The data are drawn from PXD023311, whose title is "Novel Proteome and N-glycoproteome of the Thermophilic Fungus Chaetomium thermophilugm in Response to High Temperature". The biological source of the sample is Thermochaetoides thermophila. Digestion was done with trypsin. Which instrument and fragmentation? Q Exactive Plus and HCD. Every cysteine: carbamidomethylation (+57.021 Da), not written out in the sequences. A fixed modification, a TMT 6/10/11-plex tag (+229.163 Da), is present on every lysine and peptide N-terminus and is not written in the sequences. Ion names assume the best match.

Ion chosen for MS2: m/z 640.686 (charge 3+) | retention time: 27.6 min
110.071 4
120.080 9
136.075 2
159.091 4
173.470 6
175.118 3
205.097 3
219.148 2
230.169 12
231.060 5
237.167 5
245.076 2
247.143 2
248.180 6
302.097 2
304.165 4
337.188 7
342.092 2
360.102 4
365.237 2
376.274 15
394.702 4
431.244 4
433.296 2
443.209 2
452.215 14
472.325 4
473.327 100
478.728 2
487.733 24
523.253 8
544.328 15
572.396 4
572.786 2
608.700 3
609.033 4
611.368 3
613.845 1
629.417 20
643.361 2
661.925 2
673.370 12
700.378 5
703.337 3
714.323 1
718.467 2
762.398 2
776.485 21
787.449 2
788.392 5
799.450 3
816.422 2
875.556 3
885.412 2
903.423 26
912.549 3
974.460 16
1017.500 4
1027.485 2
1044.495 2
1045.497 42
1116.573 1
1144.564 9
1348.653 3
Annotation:
120.080,F immonium
205.097,int. FG
219.148,int. VF-CO
230.169,cleaved tag
231.060,int. DD
237.167,y2 2+
245.076,int. ED
247.143,int. VF
302.097,int. DDA
304.165,int. VFG
342.092,int. EDD-H2O
360.102,int. EDD
376.274,y1
431.244,b3
473.327,y2
544.328,b4
572.396,y3
629.417,y4
673.370,b5
776.485,y5
788.392,b6
875.556,y6
885.412,b7-H2O
903.423,b7
974.460,b8
1017.500,a9
1027.485,b9-H2O
1045.497,b9
1116.573,a10
1144.564,b10
1348.653,b12
Top candidate: GGSLEDDAAVFGVPK
How sure: 99%
Molecular formula: C80[13C]8H140N18[15N]2O27
Share of listed intensity explained: 72%
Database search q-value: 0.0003
From protein: Cyclin-like domain-containing protein (CTHT_0069020, G0SH78)
Taxon: Chaetomium thermophilum
Precursor neutral mass: 1919.036 Da
Stretches of unproven order: G1-S3